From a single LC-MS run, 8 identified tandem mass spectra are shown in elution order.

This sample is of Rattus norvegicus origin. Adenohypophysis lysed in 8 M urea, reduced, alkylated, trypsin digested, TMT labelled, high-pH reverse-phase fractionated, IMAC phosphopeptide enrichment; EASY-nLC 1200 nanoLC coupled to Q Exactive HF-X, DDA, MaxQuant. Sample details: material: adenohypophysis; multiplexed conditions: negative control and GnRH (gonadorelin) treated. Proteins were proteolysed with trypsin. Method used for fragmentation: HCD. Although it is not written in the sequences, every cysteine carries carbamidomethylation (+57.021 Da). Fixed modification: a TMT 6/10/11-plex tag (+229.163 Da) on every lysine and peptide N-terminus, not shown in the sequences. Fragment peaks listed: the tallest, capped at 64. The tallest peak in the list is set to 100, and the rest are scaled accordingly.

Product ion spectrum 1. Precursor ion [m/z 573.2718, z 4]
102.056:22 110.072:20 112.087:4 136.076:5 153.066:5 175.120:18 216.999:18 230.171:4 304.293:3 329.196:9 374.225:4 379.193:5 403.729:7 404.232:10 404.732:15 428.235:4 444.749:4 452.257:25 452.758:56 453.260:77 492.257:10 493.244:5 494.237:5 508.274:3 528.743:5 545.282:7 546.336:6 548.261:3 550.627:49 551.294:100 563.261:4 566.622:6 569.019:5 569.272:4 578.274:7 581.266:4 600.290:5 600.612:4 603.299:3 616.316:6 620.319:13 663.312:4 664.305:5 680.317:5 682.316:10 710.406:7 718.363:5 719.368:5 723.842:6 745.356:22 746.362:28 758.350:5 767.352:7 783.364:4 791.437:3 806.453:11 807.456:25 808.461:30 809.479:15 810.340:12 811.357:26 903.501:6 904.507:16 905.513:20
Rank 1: RDCHEEVYAGSHQYPGR
Certainty: very high
Formula: C94[13C]4H145N30[15N]O31S | Calculated mass: 2289.0548 Da | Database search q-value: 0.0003 | Protein's organism: Rattus norvegicus
Peak assignments:
102.056 22 imm. E
110.072 20 imm. H
112.087 4 imm. R-NH3
136.076 5 imm. Y
153.066 5 none
175.120 18 y1
216.999 18 none
230.171 4 whole tag
304.293 3 none
329.196 9 y3
374.225 4 none
379.193 5 y6 2+
403.729 7 none
404.232 10 none
404.732 15 none
428.235 4 none
444.749 4 none
452.257 25 none
452.758 56 none
453.260 77 none
492.257 10 y4
493.244 5 none
494.237 5 none
508.274 3 none
528.743 5 b6 2+
545.282 7 none
546.336 6 none
548.261 3 none
550.627 49 none
551.294 100 none
563.261 4 none
566.622 6 none
569.019 5 precursor-NH3 4+
569.272 4 b7-H2O 2+
578.274 7 b7 2+
581.266 4 none
600.290 5 none
600.612 4 none
603.299 3 y5-NH3
616.316 6 none
620.319 13 y5
663.312 4 none
664.305 5 none
680.317 5 none
682.316 10 y12 2+
710.406 7 none
718.363 5 none
719.368 5 none
723.842 6 b10 2+
745.356 22 none
746.362 28 none
758.350 5 b11-H2O 2+
767.352 7 b11 2+
783.364 4 none
791.437 3 none
806.453 11 none
807.456 25 none
808.461 30 none
809.479 15 none
810.340 12 none
811.357 26 none
903.501 6 none
904.507 16 none
905.513 20 none

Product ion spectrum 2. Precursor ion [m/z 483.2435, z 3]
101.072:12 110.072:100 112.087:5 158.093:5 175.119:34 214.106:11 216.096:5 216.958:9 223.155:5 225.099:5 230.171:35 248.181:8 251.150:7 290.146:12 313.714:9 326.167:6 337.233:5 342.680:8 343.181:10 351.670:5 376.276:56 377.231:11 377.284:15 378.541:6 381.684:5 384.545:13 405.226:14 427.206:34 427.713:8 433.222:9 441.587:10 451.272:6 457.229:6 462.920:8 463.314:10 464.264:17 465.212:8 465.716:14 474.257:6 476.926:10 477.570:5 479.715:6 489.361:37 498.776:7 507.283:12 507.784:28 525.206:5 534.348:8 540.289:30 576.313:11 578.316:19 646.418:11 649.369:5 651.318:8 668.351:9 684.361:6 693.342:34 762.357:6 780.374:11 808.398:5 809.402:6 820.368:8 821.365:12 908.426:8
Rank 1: FSNDSQLHDR
Certainty: very high
Formula: C58[13C]4H95N18[15N]O21 | Calculated mass: 1446.7054 Da | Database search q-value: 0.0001 | Protein's organism: Rattus norvegicus
Peak assignments:
101.072 12 imm. Q
110.072 100 imm. H
112.087 5 imm. R-NH3
158.093 5 y1-NH3
175.119 34 y1
214.106 11 y3 2+
216.096 5 int SQ
216.958 9 none
223.155 5 int LH-CO
225.099 5 none
230.171 35 whole tag
248.181 8 none
251.150 7 int LH
290.146 12 y2
313.714 9 none
326.167 6 y5-NH3 2+
337.233 5 none
342.680 8 none
343.181 10 none
351.670 5 none
376.276 56 none
377.231 11 none
377.284 15 none
378.541 6 none
381.684 5 none
384.545 13 none
405.226 14 none
427.206 34 y3
427.713 8 none
433.222 9 none
441.587 10 none
451.272 6 none
457.229 6 none
462.920 8 none
463.314 10 none
464.264 17 none
465.212 8 none
465.716 14 none
474.257 6 none
476.926 10 none
477.570 5 precursor-NH3 3+
479.715 6 none
489.361 37 none
498.776 7 none
507.283 12 none
507.784 28 none
525.206 5 none
534.348 8 none
540.289 30 y4
576.313 11 none
578.316 19 b3
646.418 11 none
649.369 5 none
651.318 8 y5-NH3
668.351 9 y5
684.361 6 none
693.342 34 b4
762.357 6 b5-H2O
780.374 11 b5
808.398 5 none
809.402 6 none
820.368 8 none
821.365 12 none
908.426 8 b6

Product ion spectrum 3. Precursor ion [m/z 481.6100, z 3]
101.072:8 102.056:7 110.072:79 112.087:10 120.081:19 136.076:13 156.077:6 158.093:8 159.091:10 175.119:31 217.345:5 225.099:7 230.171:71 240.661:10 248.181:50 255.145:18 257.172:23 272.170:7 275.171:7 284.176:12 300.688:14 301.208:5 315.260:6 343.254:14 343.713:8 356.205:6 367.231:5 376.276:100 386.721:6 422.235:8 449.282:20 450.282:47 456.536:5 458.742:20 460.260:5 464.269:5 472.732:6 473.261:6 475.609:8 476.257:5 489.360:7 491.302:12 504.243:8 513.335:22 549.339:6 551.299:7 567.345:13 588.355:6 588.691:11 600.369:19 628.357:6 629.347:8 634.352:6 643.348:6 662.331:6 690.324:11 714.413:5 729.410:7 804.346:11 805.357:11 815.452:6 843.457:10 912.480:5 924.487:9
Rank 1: LHSFESHK
Certainty: very high
Formula: C60[13C]8H105N15[15N]2O17 | Calculated mass: 1441.8083 Da | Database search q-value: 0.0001
Peak assignments:
101.072 8 none
102.056 7 imm. E
110.072 79 imm. H
112.087 10 none
120.081 19 imm. F
136.076 13 none
156.077 6 none
158.093 8 none
159.091 10 none
175.119 31 none
217.345 5 none
225.099 7 int HS
230.171 71 whole tag
240.661 10 b2 2+
248.181 50 none
255.145 18 none
257.172 23 y2 2+
272.170 7 none
275.171 7 b3-H2O 2+
284.176 12 b3 2+
300.688 14 y3 2+
301.208 5 none
315.260 6 a1
343.254 14 b1
343.713 8 none
356.205 6 y4-H2O 2+
367.231 5 none
376.276 100 y1
386.721 6 none
422.235 8 b5 2+
449.282 20 none
450.282 47 none
456.536 5 none
458.742 20 none
460.260 5 none
464.269 5 none
472.732 6 none
473.261 6 none
475.609 8 precursor-H2O 3+
476.257 5 none
489.360 7 none
491.302 12 none
504.243 8 none
513.335 22 y2
549.339 6 b3-H2O
551.299 7 none
567.345 13 b3
588.355 6 none
588.691 11 none
600.369 19 y3
628.357 6 none
629.347 8 none
634.352 6 none
643.348 6 none
662.331 6 none
690.324 11 none
714.413 5 b4
729.410 7 y4
804.346 11 none
805.357 11 none
815.452 6 none
843.457 10 b5
912.480 5 b6-H2O
924.487 9 none

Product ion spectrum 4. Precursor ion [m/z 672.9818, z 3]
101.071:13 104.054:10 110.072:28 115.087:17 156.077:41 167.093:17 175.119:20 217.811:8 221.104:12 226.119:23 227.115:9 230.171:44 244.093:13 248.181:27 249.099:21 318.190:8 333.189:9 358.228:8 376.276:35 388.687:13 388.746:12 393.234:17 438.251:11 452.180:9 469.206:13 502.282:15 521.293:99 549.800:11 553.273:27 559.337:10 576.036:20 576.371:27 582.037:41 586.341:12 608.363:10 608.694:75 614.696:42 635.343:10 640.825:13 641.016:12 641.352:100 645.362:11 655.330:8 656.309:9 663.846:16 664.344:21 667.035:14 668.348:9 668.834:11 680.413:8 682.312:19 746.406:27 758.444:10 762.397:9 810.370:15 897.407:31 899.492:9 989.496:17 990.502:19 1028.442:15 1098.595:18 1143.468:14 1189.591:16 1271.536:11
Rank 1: YQPQQDMSQEGYGTR
Certainty: very high
Formula: C82[13C]4H130N23[15N]O30S | Calculated mass: 2015.9210 Da | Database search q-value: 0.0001
Peak assignments:
101.071 13 imm. Q
104.054 10 imm. M
110.072 28 none
115.087 17 none
156.077 41 none
167.093 17 none
175.119 20 y1
217.811 8 none
221.104 12 none
226.119 23 none
227.115 9 none
230.171 44 whole tag
244.093 13 none
248.181 27 none
249.099 21 none
318.190 8 none
333.189 9 y3
358.228 8 none
376.276 35 none
388.687 13 none
388.746 12 none
393.234 17 b1
438.251 11 none
452.180 9 none
469.206 13 int PQQD
502.282 15 none
521.293 99 b2
549.800 11 none
553.273 27 y5
559.337 10 none
576.036 20 none
576.371 27 none
582.037 41 none
586.341 12 none
608.363 10 none
608.694 75 none
614.696 42 none
635.343 10 none
640.825 13 none
641.016 12 none
641.352 100 none
645.362 11 none
655.330 8 none
656.309 9 none
663.846 16 none
664.344 21 none
667.035 14 none
668.348 9 none
668.834 11 none
680.413 8 none
682.312 19 y6
746.406 27 b4
758.444 10 none
762.397 9 none
810.370 15 y7
897.407 31 y8
899.492 9 none
989.496 17 b6
990.502 19 b6 isotope
1028.442 15 y9
1098.595 18 none
1143.468 14 y10
1189.591 16 none
1271.536 11 y11

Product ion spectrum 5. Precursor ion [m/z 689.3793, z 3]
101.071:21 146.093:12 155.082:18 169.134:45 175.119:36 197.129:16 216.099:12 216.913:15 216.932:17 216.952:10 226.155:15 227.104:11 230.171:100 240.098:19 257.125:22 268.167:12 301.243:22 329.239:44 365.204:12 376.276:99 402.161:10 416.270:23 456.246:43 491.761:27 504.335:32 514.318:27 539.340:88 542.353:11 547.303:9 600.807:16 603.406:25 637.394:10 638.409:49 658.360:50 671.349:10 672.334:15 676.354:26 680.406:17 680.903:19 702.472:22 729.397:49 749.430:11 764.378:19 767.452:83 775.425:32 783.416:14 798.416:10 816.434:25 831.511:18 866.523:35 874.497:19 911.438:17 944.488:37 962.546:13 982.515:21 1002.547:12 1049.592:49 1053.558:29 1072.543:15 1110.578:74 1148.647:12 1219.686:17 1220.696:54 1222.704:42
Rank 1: GELEASQQQVEVYK
Certainty: very high
Formula: C85[13C]8H150N20[15N]2O30 | Calculated mass: 2065.1097 Da | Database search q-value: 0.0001 | Protein's organism: Rattus norvegicus
Peak assignments:
101.071 21 imm. Q
146.093 12 none
155.082 18 none
169.134 45 none
175.119 36 none
197.129 16 none
216.099 12 none
216.913 15 none
216.932 17 none
216.952 10 none
226.155 15 none
227.104 11 none
230.171 100 whole tag
240.098 19 none
257.125 22 none
268.167 12 none
301.243 22 none
329.239 44 none
365.204 12 none
376.276 99 y1
402.161 10 none
416.270 23 none
456.246 43 int QVEV
491.761 27 none
504.335 32 none
514.318 27 none
539.340 88 y2
542.353 11 none
547.303 9 none
600.807 16 none
603.406 25 none
637.394 10 none
638.409 49 y3
658.360 50 b4
671.349 10 none
672.334 15 none
676.354 26 none
680.406 17 none
680.903 19 none
702.472 22 none
729.397 49 b5
749.430 11 none
764.378 19 none
767.452 83 y4
775.425 32 none
783.416 14 none
798.416 10 b6-H2O
816.434 25 b6
831.511 18 none
866.523 35 y5
874.497 19 none
911.438 17 none
944.488 37 b7
962.546 13 none
982.515 21 none
1002.547 12 none
1049.592 49 none
1053.558 29 none
1072.543 15 b8
1110.578 74 none
1148.647 12 none
1219.686 17 none
1220.696 54 none
1222.704 42 none

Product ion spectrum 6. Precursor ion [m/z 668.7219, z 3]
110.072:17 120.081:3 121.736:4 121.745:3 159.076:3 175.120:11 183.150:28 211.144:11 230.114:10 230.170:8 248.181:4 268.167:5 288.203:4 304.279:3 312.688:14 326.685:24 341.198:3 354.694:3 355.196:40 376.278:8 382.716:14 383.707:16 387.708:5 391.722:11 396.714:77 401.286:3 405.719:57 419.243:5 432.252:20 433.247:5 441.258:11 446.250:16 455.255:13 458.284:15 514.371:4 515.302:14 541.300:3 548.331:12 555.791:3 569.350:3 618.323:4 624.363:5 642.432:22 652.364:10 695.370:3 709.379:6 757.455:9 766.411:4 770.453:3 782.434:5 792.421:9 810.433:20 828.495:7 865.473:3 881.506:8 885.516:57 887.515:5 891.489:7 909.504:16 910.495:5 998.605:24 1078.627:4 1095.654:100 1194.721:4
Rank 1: LDGHGTVPLGADQILLR
Certainty: very high
Formula: C86[13C]4H151N24[15N]O26 | Calculated mass: 2003.1367 Da | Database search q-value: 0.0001 | Protein's organism: Rattus norvegicus
Peak assignments:
110.072 17 imm. H
120.081 3 none
121.736 4 none
121.745 3 none
159.076 3 int GT
175.120 11 y1
183.150 28 int PL-CO
211.144 11 int PL
230.114 10 none
230.170 8 whole tag
248.181 4 none
268.167 5 int PLG
288.203 4 y2
304.279 3 none
312.688 14 none
326.685 24 b4 2+
341.198 3 none
354.694 3 none
355.196 40 b5 2+
376.278 8 none
382.716 14 none
383.707 16 none
387.708 5 none
391.722 11 none
396.714 77 b6-H2O 2+
401.286 3 y3
405.719 57 b6 2+
419.243 5 none
432.252 20 none
433.247 5 none
441.258 11 none
446.250 16 b7-H2O 2+
455.255 13 b7 2+
458.284 15 b2
514.371 4 y4
515.302 14 b3
541.300 3 none
548.331 12 y10 2+
555.791 3 none
569.350 3 none
618.323 4 none
624.363 5 none
642.432 22 y5
652.364 10 b4
695.370 3 none
709.379 6 b5
757.455 9 y6
766.411 4 none
770.453 3 none
782.434 5 a6
792.421 9 b6-H2O
810.433 20 b6
828.495 7 y7
865.473 3 none
881.506 8 a7
885.516 57 y8
887.515 5 none
891.489 7 b7-H2O
909.504 16 b7
910.495 5 none
998.605 24 y9
1078.627 4 y10-NH3
1095.654 100 y10
1194.721 4 y11

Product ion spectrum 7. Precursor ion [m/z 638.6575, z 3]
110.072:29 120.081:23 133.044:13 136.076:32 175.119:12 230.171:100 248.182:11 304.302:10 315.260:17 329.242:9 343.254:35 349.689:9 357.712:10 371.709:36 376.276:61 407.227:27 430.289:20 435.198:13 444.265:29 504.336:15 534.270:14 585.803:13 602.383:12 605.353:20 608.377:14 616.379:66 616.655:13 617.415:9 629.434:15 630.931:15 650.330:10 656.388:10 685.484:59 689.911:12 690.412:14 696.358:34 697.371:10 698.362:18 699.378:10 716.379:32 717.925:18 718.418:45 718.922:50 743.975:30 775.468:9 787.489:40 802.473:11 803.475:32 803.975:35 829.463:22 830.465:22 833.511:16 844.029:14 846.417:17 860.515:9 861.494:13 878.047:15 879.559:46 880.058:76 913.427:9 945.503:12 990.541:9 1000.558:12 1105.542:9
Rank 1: CILDDVCIPHTWR
Certainty: high
Formula: C81[13C]4H133N22[15N]O23S2 | Calculated mass: 1912.9491 Da | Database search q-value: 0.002 | Protein's organism: Rattus norvegicus
Peak assignments:
110.072 29 imm. H
120.081 23 none
133.044 13 imm. C(cam)
136.076 32 none
175.119 12 y1
230.171 100 whole tag
248.182 11 none
304.302 10 none
315.260 17 none
329.242 9 none
343.254 35 none
349.689 9 none
357.712 10 none
371.709 36 none
376.276 61 none
407.227 27 none
430.289 20 none
435.198 13 none
444.265 29 none
504.336 15 none
534.270 14 none
585.803 13 none
602.383 12 none
605.353 20 none
608.377 14 none
616.379 66 b3
616.655 13 none
617.415 9 none
629.434 15 none
630.931 15 none
650.330 10 none
656.388 10 none
685.484 59 none
689.911 12 none
690.412 14 none
696.358 34 y5
697.371 10 none
698.362 18 none
699.378 10 none
716.379 32 none
717.925 18 none
718.418 45 none
718.922 50 none
743.975 30 none
775.468 9 none
787.489 40 none
802.473 11 none
803.475 32 none
803.975 35 none
829.463 22 none
830.465 22 none
833.511 16 none
844.029 14 none
846.417 17 b5
860.515 9 none
861.494 13 none
878.047 15 none
879.559 46 none
880.058 76 none
913.427 9 none
945.503 12 b6
990.541 9 none
1000.558 12 none
1105.542 9 b7

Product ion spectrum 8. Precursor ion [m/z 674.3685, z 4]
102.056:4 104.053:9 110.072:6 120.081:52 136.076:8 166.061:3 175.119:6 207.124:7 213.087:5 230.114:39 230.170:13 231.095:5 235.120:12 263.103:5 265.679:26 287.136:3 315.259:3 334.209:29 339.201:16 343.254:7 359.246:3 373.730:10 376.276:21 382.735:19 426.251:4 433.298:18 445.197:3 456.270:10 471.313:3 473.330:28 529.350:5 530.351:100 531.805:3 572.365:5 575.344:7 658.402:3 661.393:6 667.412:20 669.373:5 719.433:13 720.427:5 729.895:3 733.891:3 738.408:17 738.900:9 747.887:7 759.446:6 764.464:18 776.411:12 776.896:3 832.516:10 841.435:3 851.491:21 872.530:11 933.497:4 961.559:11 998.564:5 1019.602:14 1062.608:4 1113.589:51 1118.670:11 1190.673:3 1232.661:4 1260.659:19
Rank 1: LQTFLETQSQALTEVDMPGK
Certainty: very high
Formula: C113[13C]8H198N26[15N]2O38S | Calculated mass: 2693.4352 Da | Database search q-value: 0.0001
Peak assignments:
102.056 4 imm. E
104.053 9 imm. M
110.072 6 none
120.081 52 imm. F
136.076 8 none
166.061 3 none
175.119 6 none
207.124 7 none
213.087 5 none
230.114 39 int QT
230.170 13 whole tag
231.095 5 none
235.120 12 none
263.103 5 none
265.679 26 y3 2+
287.136 3 int SQA
315.259 3 a1
334.209 29 none
339.201 16 none
343.254 7 b1
359.246 3 y1-NH3
373.730 10 none
376.276 21 y1
382.735 19 none
426.251 4 none
433.298 18 y2
445.197 3 int TEVD
456.270 10 none
471.313 3 b2
473.330 28 none
529.350 5 none
530.351 100 y3
531.805 3 none
572.365 5 b3
575.344 7 none
658.402 3 none
661.393 6 y4
667.412 20 none
669.373 5 none
719.433 13 b4
720.427 5 none
729.895 3 none
733.891 3 none
738.408 17 none
738.900 9 none
747.887 7 none
759.446 6 none
764.464 18 none
776.411 12 y5
776.896 3 none
832.516 10 b5
841.435 3 none
851.491 21 none
872.530 11 none
933.497 4 none
961.559 11 b6
998.564 5 none
1019.602 14 none
1062.608 4 b7
1113.589 51 none
1118.670 11 none
1190.673 3 b8
1232.661 4 none
1260.659 19 b9-NH3